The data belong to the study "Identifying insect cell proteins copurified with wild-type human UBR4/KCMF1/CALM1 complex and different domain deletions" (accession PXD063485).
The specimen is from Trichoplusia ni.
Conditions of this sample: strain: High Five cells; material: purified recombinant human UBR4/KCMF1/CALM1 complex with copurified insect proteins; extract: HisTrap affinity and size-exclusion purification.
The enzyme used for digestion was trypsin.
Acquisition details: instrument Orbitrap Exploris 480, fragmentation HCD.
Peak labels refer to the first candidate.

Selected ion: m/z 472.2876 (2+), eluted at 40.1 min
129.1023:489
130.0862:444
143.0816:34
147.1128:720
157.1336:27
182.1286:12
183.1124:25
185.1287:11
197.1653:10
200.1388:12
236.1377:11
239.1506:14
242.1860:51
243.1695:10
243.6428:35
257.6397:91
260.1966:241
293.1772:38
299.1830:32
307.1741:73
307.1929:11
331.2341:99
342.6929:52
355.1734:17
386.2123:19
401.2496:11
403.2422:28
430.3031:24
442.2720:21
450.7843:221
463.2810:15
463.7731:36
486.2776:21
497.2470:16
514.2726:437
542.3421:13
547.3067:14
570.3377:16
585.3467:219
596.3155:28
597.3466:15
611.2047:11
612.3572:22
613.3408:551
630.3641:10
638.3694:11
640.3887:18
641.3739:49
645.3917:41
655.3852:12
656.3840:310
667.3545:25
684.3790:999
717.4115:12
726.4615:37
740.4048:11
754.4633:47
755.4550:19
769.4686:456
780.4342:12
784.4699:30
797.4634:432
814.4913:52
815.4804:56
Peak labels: 129.1023 -> y1-H2O | 130.0862 -> y1-NH3 | 143.0816 -> b1 | 147.1128 -> y1 | 157.1336 -> int. AL-CO | 185.1287 -> int. AL | 242.1860 -> y2-H2O | 243.1695 -> y2-NH3 | 257.6397 -> b4++ | 260.1966 -> y2 | 299.1830 -> b2 | 307.1741 -> b5++ | 331.2341 -> y3 | 342.6929 -> b6++ | 386.2123 -> b3 | 401.2496 -> y7++ | 430.3031 -> y4 | 463.2810 -> parent-H2O++ | 463.7731 -> parent-NH3++ | 486.2776 -> a4 | 497.2470 -> b4-NH3 | 514.2726 -> b4 | 585.3467 -> a5 | 596.3155 -> b5-NH3 | 613.3408 -> b5 | 645.3917 -> y6 | 656.3840 -> a6 | 667.3545 -> b6-NH3 | 684.3790 -> b6 | 769.4686 -> a7 | 780.4342 -> b7-NH3 | 784.4699 -> y7-NH3 | 797.4634 -> b7
Plausible peptides:
1. (+43.01)-VRSQVALK, probability 0.90
Mods: carbamylation on the N-terminus
Chemical formula: C40H74N14O12
Error: -0.4 ppm
Share of listed intensity explained: 87%
Source protein: 60S ribosomal protein L44 (LOC113497181, A0A7E5VVU2)
Measured neutral mass: 942.561 Da